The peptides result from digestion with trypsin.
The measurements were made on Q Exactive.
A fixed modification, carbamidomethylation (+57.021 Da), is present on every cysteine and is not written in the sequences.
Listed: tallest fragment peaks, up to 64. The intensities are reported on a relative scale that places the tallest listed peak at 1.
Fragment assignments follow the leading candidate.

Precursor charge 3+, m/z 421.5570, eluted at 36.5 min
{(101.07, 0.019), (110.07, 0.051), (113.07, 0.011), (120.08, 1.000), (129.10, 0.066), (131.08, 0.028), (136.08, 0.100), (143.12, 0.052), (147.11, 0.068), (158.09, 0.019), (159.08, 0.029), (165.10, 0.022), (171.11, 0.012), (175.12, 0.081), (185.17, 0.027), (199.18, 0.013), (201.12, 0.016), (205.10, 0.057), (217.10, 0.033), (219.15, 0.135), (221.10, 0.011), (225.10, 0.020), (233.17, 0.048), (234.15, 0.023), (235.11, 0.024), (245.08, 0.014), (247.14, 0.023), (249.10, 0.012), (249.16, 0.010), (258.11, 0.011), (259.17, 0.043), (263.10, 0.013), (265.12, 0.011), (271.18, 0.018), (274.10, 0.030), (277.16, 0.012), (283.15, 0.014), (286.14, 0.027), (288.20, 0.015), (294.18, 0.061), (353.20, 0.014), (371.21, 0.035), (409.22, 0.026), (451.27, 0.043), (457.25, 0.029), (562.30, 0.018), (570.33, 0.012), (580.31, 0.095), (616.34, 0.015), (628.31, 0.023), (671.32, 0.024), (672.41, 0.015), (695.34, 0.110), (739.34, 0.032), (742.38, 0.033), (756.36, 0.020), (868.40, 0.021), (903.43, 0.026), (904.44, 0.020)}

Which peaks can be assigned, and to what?
147.11 [y1 +K]; 234.15 [y2 +S]; 371.21 [y3 +H]; 628.31 [y5 +EQ]; 756.36 [y6 +Q]; 903.43 [y7 +F]; 247.14 [b2 +FV]; 129.10 [y1-H2O]; 353.20 [y3-H2O]; 739.34 [y6-NH3]; 219.15 [a2]; 225.10 [internal HS]; 258.11 [internal QE]; 101.07 [immonium Q]; 110.07 [immonium H]; 120.08 [immonium F]

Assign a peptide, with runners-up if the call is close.
1) FVIFQEQHSK (very strong, 99%)
Looks chimeric with: TGDLYFK/2 at m/z 422.22, with 159.08 [b2]; 274.10 [b3]; 294.18 [y2]; 457.25 [y3]; 570.33 [y4]; 742.38 [y6]